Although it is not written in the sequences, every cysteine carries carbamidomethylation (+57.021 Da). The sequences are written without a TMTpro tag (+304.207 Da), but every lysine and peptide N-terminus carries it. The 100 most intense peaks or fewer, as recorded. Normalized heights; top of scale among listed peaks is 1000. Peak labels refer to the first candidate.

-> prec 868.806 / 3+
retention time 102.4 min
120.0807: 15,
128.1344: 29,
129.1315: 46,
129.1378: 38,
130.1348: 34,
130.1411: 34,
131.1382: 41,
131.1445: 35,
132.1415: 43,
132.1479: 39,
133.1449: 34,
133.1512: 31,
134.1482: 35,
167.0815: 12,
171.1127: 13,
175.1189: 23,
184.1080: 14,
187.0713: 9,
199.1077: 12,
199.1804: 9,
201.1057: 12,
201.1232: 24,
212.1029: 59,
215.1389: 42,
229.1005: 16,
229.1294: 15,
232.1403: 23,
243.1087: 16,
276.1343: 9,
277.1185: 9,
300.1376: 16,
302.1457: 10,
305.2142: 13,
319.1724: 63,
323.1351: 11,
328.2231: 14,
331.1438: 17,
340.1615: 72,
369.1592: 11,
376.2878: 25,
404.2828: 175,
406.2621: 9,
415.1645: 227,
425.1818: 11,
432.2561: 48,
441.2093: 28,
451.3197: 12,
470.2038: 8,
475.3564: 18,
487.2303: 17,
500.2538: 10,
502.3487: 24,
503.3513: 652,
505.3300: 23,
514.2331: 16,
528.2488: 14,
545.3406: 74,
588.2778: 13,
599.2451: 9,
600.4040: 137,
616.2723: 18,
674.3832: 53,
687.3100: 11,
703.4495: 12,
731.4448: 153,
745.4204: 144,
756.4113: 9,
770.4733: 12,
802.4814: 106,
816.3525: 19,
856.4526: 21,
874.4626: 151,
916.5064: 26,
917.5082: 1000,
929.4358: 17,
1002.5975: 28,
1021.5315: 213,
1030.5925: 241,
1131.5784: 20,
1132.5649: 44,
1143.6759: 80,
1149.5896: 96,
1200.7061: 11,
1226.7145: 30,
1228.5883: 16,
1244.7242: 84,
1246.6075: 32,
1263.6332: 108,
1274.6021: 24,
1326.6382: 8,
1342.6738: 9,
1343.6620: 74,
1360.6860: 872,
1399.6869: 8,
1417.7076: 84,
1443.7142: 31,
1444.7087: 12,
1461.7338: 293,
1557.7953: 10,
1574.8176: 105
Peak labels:
m/z 175.1189: y1
m/z 232.1403: y2
m/z 319.1724: y3
m/z 432.2561: y4
m/z 545.3406: y5
m/z 674.3832: y6
m/z 745.4204: y7
m/z 874.4626: y8
m/z 1021.5315: y9
m/z 1149.5896: y10
m/z 1263.6332: y11
m/z 1360.6860: y12
m/z 1461.7338: y13
m/z 1574.8176: y14
m/z 404.2828: b1
m/z 503.3513: b2
m/z 600.4040: b3
m/z 731.4448: b4
m/z 802.4814: b5
m/z 917.5082: b6
m/z 1030.5925: b7
m/z 1143.6759: b8
m/z 1244.7242: b9
m/z 302.1457: y3-NH3
m/z 856.4526: y8-H2O
m/z 1131.5784: y10-H2O
m/z 1132.5649: y10-NH3
m/z 1246.6075: y11-NH3
m/z 1342.6738: y12-H2O
m/z 1343.6620: y12-NH3
m/z 1443.7142: y13-H2O
m/z 1557.7953: y14-NH3
m/z 1226.7145: b9-H2O
m/z 376.2878: a1
m/z 475.3564: a2
m/z 703.4495: a4
m/z 1002.5975: a7
m/z 171.1127: int. TP-CO
m/z 184.1080: int. PN-CO
m/z 187.0713: int. AD
m/z 199.1077: int. TP
m/z 201.1057: int. PM-CO
m/z 201.1232: int. LS
m/z 212.1029: int. PN
m/z 215.1389: int. IT
m/z 229.1005: int. PM
m/z 243.1087: int. NQ
m/z 276.1343: int. QF
m/z 277.1185: int. FE
m/z 300.1376: int. PMA
m/z 328.2231: int. IIT
m/z 340.1615: int. PNQ
m/z 415.1645: int. PMAD
m/z 441.2093: int. TPNQ
m/z 487.2303: int. PNQF
m/z 528.2488: int. PMADI
m/z 616.2723: int. PNQFE
m/z 687.3100: int. PNQFEA
m/z 120.0807: Imm-F
m/z 305.2142: tag ion
m/z 128.1344: reporter
m/z 129.1315: reporter
m/z 129.1378: reporter
m/z 130.1348: reporter
m/z 130.1411: reporter
m/z 131.1382: reporter
m/z 131.1445: reporter
m/z 132.1415: reporter
m/z 132.1479: reporter
m/z 133.1449: reporter
m/z 133.1512: reporter
m/z 134.1482: reporter
m/z 1444.7087: y13-H2O iso1
Peptide matches:
* VVPMADIITPNQFEAELLSGR (0.99)
Modified residues: only the fixed ones | Elemental formula: C110[13C]7H191N27[15N]2O35S | Cleavages seen: 20 of 20 | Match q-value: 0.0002 | Order not shown by the fragments: none

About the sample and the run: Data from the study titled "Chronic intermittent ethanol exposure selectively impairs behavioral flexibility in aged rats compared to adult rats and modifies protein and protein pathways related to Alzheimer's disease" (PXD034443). The analysed material came from Rattus norvegicus. Sample details: material: hippocampus; time: aged (70 weeks old at start); tmt mix: ethanol gavage and water gavage rats; fraction: 6. For digestion, trypsin was used. Measurements were performed with Q Exactive HF as the instrument.